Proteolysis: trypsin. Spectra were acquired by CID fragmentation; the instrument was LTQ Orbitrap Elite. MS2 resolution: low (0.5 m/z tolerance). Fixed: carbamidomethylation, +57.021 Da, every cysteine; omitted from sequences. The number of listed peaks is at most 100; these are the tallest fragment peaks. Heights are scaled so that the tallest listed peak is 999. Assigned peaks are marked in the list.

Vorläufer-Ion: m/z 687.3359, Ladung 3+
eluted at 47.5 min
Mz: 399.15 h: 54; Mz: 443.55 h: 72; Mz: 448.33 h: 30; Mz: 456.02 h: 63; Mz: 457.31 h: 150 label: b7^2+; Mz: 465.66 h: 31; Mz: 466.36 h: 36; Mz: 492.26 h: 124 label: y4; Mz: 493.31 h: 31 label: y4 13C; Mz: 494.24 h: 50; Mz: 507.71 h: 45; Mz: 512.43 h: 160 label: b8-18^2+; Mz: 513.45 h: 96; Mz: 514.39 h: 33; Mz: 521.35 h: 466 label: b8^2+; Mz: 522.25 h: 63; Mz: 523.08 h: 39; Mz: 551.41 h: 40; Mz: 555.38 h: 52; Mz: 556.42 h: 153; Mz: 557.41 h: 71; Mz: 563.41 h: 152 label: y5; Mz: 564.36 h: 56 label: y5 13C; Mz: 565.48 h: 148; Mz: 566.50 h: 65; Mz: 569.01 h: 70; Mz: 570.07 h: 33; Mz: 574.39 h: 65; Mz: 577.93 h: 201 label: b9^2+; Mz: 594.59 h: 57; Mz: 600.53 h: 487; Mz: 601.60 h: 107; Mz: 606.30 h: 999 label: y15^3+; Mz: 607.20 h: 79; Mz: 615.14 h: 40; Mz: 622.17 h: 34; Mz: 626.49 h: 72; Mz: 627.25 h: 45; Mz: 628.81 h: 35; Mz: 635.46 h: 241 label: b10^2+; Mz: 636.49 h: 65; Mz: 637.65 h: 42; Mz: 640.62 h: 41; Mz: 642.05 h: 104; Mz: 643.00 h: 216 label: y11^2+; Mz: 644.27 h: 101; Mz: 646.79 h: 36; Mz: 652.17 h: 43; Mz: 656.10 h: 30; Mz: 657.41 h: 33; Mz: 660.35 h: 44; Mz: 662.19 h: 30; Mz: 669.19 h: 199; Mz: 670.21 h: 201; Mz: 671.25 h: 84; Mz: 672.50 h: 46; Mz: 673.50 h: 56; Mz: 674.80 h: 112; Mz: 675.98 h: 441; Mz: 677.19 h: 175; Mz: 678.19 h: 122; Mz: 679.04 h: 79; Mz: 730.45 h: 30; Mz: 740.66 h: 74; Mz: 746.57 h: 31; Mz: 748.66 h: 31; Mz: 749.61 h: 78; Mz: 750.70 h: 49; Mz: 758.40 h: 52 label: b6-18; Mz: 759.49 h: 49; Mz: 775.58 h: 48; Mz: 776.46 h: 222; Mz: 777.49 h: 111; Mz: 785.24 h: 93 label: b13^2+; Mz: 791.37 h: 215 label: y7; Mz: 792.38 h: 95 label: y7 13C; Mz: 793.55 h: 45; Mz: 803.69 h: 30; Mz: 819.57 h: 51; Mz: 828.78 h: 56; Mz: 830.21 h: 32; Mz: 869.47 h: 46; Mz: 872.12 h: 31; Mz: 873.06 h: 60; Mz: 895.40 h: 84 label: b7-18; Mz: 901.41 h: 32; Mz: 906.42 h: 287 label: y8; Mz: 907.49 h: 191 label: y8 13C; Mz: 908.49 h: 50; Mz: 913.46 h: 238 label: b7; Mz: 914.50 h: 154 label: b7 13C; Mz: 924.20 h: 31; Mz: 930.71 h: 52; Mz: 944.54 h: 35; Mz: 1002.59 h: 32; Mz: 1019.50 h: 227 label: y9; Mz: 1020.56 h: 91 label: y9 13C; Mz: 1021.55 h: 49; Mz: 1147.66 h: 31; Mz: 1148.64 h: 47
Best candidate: EDLRYVHQLDNNASVMR
Estimated probability: 99%
Alternative assignments: -
Calculated mass: 2058.9905 Da
Precursor neutral mass: 2058.986 Da